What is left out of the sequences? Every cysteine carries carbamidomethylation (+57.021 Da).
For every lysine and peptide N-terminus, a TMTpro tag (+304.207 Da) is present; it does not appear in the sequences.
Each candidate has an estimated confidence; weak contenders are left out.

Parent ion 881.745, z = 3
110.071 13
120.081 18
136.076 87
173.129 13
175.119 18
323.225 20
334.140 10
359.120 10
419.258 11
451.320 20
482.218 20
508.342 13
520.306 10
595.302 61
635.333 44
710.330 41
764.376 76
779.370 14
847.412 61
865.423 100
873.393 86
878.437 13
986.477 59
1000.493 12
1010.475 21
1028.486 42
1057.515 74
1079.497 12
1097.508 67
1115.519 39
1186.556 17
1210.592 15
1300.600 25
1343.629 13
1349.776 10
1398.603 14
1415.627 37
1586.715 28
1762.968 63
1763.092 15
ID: NTDETYSIDNEALYDICFR (99%)
PTMs: only the fixed ones | Chemical formula: C108[13C]7H172N26[15N]2O41S | Calculated mass: 2642.2131 Da | Cleavages seen: 17 of 18 | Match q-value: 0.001 | Precursor neutral mass: 2642.213 Da | Cleavage: one end was not made by the enzyme
Identified fragments:
m/z 175.119: y1
m/z 482.218: y3
m/z 595.302: y4
m/z 710.330: y5
m/z 873.393: y6
m/z 986.477: y7
m/z 1057.515: y8
m/z 1186.556: y9
m/z 1300.600: y10
m/z 1415.627: y11
m/z 419.258: b1
m/z 520.306: b2
m/z 635.333: b3
m/z 764.376: b4
m/z 865.423: b5
m/z 1028.486: b6
m/z 1115.519: b7
m/z 1343.629: b9
m/z 1586.715: b11
m/z 1398.603: y11-NH3
m/z 847.412: b5-H2O
m/z 1010.475: b6-H2O
m/z 1097.508: b7-H2O
m/z 1210.592: b8-H2O
m/z 1000.493: a6
m/z 359.120: int DNE
m/z 120.081: imm. F
m/z 136.076: imm. Y

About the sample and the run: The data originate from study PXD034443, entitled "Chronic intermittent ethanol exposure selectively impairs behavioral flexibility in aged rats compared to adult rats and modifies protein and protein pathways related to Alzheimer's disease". Sample: Rattus norvegicus. Recorded for this sample: material: hippocampus; time: young adult (8 weeks old at start); tmt mix: ethanol gavage and water gavage rats; fraction: 12. Protease for the digest: trypsin. For these measurements the instrument was Q Exactive HF.